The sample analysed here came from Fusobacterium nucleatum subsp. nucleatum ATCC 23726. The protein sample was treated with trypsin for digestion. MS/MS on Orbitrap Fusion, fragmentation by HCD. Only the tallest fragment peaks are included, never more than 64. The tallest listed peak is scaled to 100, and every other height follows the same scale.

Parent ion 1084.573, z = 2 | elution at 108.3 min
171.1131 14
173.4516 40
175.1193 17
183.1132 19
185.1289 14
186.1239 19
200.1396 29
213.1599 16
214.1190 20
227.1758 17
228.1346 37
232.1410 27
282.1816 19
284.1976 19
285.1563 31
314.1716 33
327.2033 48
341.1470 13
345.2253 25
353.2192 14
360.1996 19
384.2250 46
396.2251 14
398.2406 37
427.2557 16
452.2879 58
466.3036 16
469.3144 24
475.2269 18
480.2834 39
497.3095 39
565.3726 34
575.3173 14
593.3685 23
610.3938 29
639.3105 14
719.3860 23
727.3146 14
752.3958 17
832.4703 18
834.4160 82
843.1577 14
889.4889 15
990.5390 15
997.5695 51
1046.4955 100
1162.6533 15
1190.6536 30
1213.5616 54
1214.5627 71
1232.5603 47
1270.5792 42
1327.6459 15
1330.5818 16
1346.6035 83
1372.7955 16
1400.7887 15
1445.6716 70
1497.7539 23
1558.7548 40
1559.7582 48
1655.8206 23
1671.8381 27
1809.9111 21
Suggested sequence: LGLNVLLVNGEPDQMTEIGR 0.99
Calculated monoisotopic mass: 2167.1307 Da | Species: Fusobacterium nucleatum | Measured neutral mass: 2167.131 Da
Annotated peaks:
171.1131 14 b(2)
173.4516 40 n/a
175.1193 17 y(1)
183.1132 19 n/a
185.1289 14 n/a
186.1239 19 int. NV-CO
200.1396 29 n/a
213.1599 16 int. VL
214.1190 20 int. NV
227.1758 17 int. LL
228.1346 37 n/a
232.1410 27 y(2)
282.1816 19 n/a
284.1976 19 b(3)
285.1563 31 int. GLN
314.1716 33 n/a
327.2033 48 n/a
341.1470 13 int. PDQ
345.2253 25 y(3)
353.2192 14 n/a
360.1996 19 n/a
384.2250 46 int. GLNV
396.2251 14 n/a
398.2406 37 b(4)
427.2557 16 n/a
452.2879 58 n/a
466.3036 16 n/a
469.3144 24 a(5)
475.2269 18 n/a
480.2834 39 b(5)-NH3
497.3095 39 b(5)
565.3726 34 n/a
575.3173 14 y(5)
593.3685 23 b(6)-NH3
610.3938 29 b(6)
639.3105 14 n/a
719.3860 23 n/a
727.3146 14 n/a
752.3958 17 n/a
832.4703 18 n/a
834.4160 82 y(7)
843.1577 14 n/a
889.4889 15 n/a
990.5390 15 n/a
997.5695 51 n/a
1046.4955 100 y(9)
1162.6533 15 n/a
1190.6536 30 n/a
1213.5616 54 n/a
1214.5627 71 n/a
1232.5603 47 y(11)
1270.5792 42 n/a
1327.6459 15 n/a
1330.5818 16 n/a
1346.6035 83 y(12)
1372.7955 16 n/a
1400.7887 15 n/a
1445.6716 70 y(13)
1497.7539 23 n/a
1558.7548 40 y(14)
1559.7582 48 y(14) isotope
1655.8206 23 n/a
1671.8381 27 y(15)
1809.9111 21 n/a
Probable co-eluting peptide: QVVSVSAGLIPFLEHDDANR/2 at m/z 1084.06, with b(2) = 228.1346 | b(3) = 327.2033 | y(3) = 360.1996 | y(4) = 475.2269 | y(6) = 727.3146 | y(10) = 1213.5616